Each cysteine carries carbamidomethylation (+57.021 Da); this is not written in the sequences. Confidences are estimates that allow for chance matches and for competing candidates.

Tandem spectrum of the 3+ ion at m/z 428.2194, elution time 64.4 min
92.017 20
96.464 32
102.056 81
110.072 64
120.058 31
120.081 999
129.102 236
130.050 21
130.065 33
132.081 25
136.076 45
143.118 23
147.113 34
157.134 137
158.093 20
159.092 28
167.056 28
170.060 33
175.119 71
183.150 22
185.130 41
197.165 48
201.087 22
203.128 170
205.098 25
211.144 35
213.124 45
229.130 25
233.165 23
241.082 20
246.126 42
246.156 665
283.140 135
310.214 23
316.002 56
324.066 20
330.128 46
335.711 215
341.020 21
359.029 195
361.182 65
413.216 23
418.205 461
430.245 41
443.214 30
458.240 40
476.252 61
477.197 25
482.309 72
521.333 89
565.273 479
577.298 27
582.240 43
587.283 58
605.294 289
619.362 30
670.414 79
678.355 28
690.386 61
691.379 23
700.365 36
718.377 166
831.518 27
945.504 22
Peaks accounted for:
- y(1) +R, 175.119
- y(2) +A, 246.156
- y(3) +D, 361.182
- y(4) +G, 418.205
- y(5) +F, 565.273
- y(5) 2+, 283.140
- y(6) +I, 678.355
- b(4), 476.252
- b(5) +E, 605.294
- b(6) +I, 718.377
- y(1)-NH3, 158.093
- y(2)-NH3, 229.130
- b(4)-H2O, 458.240
- b(5)-H2O, 587.283
- b(6)-H2O, 700.365
- a(5), 577.298
- a(6), 690.386
- int. AE, 201.087
- int. FG, 205.098
- int. AEE, 330.128
- int. AEEI, 443.214
- int. FAEE, 477.197
- Imm-E, 102.056
- Imm-F, 120.081
Possible peptides:
- KFAEEIFGDAR, 0.99
PTMs: none
Molecular formula: C58H87N15O18
Error: +0.8 ppm
Share of listed intensity explained: 64%
Bond coverage: 7 of 10
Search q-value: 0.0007

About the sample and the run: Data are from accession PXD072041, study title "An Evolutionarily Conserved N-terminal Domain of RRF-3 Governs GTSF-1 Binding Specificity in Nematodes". The study covers Caenorhabditis briggsae and Pristionchus pacificus. Sample details: material: whole animals (gravid adults); genotype: wild type; treatment: IgG control (rabbit IgG); time: adult; extract: immunoprecipitation. Enzyme: trypsin. For these measurements the instrument was Q Exactive Plus and fragmentation was done by HCD.